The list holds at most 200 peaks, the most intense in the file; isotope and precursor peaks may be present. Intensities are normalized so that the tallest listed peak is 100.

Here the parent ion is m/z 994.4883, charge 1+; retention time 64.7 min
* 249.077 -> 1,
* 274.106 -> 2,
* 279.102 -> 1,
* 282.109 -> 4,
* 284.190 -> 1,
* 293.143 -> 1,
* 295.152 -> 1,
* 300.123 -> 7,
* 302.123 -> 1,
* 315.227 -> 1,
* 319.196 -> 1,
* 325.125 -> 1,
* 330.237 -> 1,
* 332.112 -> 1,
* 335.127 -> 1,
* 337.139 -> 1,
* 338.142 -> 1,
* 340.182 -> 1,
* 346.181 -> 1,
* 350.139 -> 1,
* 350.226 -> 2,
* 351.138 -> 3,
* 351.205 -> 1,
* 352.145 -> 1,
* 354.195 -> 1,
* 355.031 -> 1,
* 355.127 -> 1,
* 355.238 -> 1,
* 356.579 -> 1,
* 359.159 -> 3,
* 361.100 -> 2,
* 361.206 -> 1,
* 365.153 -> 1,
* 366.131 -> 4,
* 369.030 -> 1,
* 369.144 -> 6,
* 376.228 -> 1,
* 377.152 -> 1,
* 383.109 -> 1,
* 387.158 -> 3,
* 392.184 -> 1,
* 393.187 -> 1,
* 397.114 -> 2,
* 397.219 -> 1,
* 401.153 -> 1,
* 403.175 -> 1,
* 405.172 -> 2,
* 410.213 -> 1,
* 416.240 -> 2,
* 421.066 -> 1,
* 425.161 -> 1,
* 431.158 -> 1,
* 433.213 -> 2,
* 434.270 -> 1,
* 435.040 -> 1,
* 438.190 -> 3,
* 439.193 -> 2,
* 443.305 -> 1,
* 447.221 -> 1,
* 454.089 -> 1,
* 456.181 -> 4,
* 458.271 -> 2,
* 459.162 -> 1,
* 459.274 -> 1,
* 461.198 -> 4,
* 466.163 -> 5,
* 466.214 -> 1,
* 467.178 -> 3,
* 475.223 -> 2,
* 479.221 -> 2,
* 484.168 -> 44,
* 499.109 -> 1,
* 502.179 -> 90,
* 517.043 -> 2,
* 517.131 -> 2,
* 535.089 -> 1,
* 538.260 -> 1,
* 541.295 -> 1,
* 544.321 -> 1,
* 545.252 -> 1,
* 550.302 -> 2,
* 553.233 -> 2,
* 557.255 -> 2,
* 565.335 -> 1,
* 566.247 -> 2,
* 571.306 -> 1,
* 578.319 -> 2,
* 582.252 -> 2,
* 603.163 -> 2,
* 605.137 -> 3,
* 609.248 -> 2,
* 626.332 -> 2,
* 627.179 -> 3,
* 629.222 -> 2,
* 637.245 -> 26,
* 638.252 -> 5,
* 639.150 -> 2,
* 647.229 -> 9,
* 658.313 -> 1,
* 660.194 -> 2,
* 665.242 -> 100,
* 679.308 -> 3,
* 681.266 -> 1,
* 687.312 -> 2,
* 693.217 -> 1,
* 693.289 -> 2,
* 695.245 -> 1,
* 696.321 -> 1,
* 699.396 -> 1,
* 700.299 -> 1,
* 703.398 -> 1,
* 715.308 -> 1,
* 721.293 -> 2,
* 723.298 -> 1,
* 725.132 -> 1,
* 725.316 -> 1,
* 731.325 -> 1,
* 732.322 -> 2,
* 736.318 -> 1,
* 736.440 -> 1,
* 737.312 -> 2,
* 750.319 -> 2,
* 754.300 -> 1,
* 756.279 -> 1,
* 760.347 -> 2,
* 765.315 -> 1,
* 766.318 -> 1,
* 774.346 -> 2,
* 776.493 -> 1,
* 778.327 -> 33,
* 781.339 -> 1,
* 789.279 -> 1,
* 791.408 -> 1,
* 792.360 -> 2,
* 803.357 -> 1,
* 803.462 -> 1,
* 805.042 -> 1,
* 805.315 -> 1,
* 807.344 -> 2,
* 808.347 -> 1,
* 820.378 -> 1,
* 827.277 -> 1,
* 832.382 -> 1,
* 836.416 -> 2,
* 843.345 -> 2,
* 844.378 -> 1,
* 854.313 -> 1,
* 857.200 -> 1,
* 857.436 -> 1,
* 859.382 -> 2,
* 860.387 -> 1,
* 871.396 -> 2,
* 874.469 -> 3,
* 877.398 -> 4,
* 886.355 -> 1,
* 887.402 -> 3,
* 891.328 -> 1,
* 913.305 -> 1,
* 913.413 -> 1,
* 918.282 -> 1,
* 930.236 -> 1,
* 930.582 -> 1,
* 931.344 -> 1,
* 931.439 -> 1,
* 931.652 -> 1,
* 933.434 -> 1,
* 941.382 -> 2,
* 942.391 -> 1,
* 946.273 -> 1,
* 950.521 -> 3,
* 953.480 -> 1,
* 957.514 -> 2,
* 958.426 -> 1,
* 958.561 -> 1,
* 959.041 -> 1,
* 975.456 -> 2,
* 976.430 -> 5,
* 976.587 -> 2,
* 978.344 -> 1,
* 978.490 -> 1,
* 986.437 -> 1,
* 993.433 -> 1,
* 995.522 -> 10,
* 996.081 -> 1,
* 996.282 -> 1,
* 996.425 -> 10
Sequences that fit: {"(pyro)-QSTSDYLVV": "99%"}
Calculated mass: 993.4655 Da; Mass error: +15.6 ppm; Intensity explained: 59%; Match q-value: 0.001; From protein: Ubiquitin thioesterase OTUB1 (OTUB1, Q96FW1); Residues: 165-173; Organism: Homo sapiens
Matched peaks: 665.242 b6+, 502.179 b5+, 484.168 b5-H2O+, 778.327 b7+, 637.245 a6+, 647.229 b6-H2O+, 300.123 b3+, 369.144 b4-H2O+, 638.252 a6+ M+1, 366.131 int SDY, 877.398 b8+, 359.159 a4+, 467.178 int TSDY, 387.158 b4+, 479.221 int SDYL, 859.382 b8-H2O+, 330.237 y3+, 376.228 int YLV, 392.184 int DYL, 279.102 int DY, 860.387 b8-H2O+ M+1

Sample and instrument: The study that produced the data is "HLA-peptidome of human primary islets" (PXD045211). Taxon: Homo sapiens. Experimental condition: material: pancreatic islets; clinical group: non-diabetic donor; treatment: none (untreated); extract: HLA class I-bound peptides (W6/32 immunoprecipitation). The experiment did not involve protease digestion of the sample. The measurements were made on timsTOF SCP.